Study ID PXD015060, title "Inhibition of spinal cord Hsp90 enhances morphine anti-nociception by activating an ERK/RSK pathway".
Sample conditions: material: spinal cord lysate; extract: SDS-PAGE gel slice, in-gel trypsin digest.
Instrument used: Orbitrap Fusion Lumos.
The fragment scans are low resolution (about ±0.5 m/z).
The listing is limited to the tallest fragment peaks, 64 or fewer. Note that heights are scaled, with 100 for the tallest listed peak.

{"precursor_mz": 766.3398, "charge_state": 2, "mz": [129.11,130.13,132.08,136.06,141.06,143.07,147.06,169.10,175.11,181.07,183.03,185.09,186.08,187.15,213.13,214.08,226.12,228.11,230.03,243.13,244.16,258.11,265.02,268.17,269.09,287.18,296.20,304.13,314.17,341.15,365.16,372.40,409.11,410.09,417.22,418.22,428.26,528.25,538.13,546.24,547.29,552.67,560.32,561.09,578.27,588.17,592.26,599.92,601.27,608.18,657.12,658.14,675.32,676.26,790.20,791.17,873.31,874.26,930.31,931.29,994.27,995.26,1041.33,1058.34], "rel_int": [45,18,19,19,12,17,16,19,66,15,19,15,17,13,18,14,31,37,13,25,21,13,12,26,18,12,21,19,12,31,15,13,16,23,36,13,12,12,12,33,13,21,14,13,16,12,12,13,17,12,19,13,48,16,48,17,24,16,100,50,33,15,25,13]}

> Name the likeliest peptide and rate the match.
1) [Dehydrated]-EAINQGM[Oxidation]DEELER (very high, 99%)

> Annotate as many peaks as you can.
  175.11 y1
  304.13 y2
  417.22 y3
  546.24 y4
  675.32 y5
  790.20 y6
  994.27 y8
  183.03 b2
  296.20 b3
  410.09 b4
  538.13 b5
  528.25 y4-H2O
  578.27 b6-NH3
  268.17 a3
  418.22 y3 13C
  547.29 y4 13C
  676.26 y5 13C
  791.17 y6 13C
  995.26 y8 13C

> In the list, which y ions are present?
y1, y2, y3, y4, y5, y6 and y8.

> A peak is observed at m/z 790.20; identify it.
m/z 790.20 represents y6, namely the last 6 residues (DEELER), charge 1+.

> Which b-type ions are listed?
b2, b3, b4 and b5.

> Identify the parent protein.
Pyruvate dehydrogenase E1 component subunit beta, mitochondrial (Pdhb, Q9D051), residues 37 to 49.